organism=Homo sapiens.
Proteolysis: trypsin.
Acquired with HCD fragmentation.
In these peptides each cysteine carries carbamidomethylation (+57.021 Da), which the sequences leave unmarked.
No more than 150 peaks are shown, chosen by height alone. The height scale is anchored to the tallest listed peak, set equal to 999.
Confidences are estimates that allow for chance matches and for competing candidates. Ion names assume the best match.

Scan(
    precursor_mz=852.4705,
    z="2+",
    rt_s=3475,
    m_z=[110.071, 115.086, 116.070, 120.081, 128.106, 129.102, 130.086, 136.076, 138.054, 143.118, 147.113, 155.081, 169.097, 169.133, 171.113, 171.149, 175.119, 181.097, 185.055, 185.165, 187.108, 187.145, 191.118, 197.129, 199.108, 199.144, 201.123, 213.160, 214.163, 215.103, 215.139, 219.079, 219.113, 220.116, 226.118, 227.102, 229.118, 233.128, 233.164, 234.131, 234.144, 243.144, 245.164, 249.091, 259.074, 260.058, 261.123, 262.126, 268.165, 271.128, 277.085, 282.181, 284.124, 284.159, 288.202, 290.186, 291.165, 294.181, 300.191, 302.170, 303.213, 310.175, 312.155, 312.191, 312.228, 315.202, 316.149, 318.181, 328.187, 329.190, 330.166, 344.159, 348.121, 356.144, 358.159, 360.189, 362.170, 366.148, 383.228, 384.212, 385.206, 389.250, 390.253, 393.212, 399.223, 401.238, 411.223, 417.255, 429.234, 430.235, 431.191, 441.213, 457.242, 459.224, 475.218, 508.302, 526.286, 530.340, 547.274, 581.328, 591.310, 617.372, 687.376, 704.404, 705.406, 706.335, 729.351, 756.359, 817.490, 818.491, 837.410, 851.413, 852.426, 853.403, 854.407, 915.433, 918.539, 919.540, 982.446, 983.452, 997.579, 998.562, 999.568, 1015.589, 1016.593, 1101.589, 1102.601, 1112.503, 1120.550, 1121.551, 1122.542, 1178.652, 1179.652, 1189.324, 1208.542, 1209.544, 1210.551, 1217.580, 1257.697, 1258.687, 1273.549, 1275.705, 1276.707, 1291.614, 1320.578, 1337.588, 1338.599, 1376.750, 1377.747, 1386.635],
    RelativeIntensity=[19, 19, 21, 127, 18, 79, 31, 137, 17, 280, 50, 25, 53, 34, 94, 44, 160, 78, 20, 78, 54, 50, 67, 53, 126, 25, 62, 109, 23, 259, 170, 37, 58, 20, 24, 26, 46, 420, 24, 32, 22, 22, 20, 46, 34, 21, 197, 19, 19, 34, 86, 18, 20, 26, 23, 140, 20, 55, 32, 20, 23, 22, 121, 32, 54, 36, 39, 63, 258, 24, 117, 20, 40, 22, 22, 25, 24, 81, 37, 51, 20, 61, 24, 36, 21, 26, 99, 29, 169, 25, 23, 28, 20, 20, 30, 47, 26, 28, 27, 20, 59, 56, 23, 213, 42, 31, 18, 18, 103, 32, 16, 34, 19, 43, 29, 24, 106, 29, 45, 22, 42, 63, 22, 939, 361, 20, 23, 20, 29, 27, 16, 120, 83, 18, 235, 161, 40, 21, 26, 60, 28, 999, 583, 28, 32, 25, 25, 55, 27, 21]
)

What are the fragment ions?
175.119 = y1 +R; 303.213 = y2 +K; 417.255 = y3 +N; 530.340 = y4 +I; 617.372 = y5 +S; 704.404 = y6 +S; 817.490 = y7 +I; 918.539 = y8 +T; 1015.589 = y9 +P; 508.302 = y9++; 1178.652 = y10 +Y; 1275.705 = y11 +P; 1376.750 = y12 +T; 215.103 = b2 +VD; 328.187 = b3 +L; 429.234 = b4 +T; 526.286 = b5 +P; 687.376 = y6-NH3; 997.579 = y9-H2O; 998.562 = y9-NH3; 1257.697 = y11-H2O; 1258.687 = y11-NH3; 310.175 = b3-H2O; 411.223 = b4-H2O; 187.108 = a2; 300.191 = a3; 401.238 = a4; 171.113 = int(TP-CO); 181.097 = int(TP-H2O); 187.145 = int(LT-CO); 197.129 = int(LT-H2O); 199.108 = int(TP); 201.123 = int(IS); 215.139 = int(LT); 229.118 = int(DL); 233.128 = int(PY-CO); 243.144 = int(NK); 261.123 = int(PY); 284.159 = int(TIS-H2O); 294.181 = int(LTP-H2O); 302.170 = int(TIS); 312.155 = int(DLT-H2O); 312.191 = int(LTP); 330.166 = int(DLT); 344.159 = int(TPY-H2O); 362.170 = int(TPY); 399.223 = int(PTIS); 459.224 = int(TPYP); 136.076 = imm. Y; 234.131 = int(PY-CO) iso1; 262.126 = int(PY) iso1; 329.190 = b3 iso1; 430.235 = b4 iso1; 705.406 = y6 iso1; 818.491 = y7 iso1; 919.540 = y8 iso1; 999.568 = y9-NH3 iso1; 1016.593 = y9 iso1; 1179.652 = y10 iso1; 1276.707 = y11 iso1; 1377.747 = y12 iso1

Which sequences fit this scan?
VDLTPYPTISSINKR, 99%

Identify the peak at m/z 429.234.
Ion b4 is the peak at m/z 429.234: the first 4 residues (VDLT), charge 1+.

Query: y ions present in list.
y1, y2, y3, y4, y5, y6, y7, y8, y9, y10, y11 and y12.

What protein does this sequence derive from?
Maleylacetoacetate isomerase (GSTZ1, O43708), residues 178 to 192.